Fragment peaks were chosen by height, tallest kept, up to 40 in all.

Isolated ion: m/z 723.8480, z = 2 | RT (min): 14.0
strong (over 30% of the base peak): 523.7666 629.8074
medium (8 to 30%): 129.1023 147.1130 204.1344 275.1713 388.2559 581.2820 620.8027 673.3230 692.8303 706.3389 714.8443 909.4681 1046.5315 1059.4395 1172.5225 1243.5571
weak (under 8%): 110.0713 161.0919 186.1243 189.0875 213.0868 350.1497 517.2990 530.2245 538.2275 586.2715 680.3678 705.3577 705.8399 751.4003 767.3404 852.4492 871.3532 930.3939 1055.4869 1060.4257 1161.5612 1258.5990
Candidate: TSPDHGTAYEIAGK
P(correct): 0.99
Formula: C62H95N17O23; Theoretical neutral mass: 1445.6787 Da; Error: +1.9 ppm; Intensity explained: 87%; Bond coverage: 13 of 13; Species: Cellulophaga lytica; Precursor neutral mass: 1445.681 Da; Residues the ladder does not order: none
Marked peaks: immonium H 110.0713 | y1-H2O 129.1023 | y1 147.1130 | a2 161.0919 | y2-H2O 186.1243 | b2 189.0875 | y2 204.1344 | int(PD) 213.0868 | y3 275.1713 | y4 388.2559 | y5 517.2990 | y10 2+ 523.7666 | b10 2+ 530.2245 | b5 538.2275 | y11 2+ 581.2820 | y12-H2O 2+ 620.8027 | y12 2+ 629.8074 | y13 2+ 673.3230 | y6 680.3678 | precursor-H2O 2+ 714.8443 | y7 751.4003 | b8 767.3404 | y8 852.4492 | y9 909.4681 | b9 930.3939 | y10 1046.5315 | b10 1059.4395 | y11 1161.5612 | b11 1172.5225 | b12 1243.5571 | y12 1258.5990

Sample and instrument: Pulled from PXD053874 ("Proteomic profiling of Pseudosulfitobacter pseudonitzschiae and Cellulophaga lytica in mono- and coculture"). Organisms in this study: Cellulophaga lytica and Pseudosulfitobacter pseudonitzschiae. Sample conditions: material: cells from agar colonies; medium: RMAR agar (1.2% agar). Digestion was done with trypsin. Fragmentation: HCD; instrument: Orbitrap Exploris 480.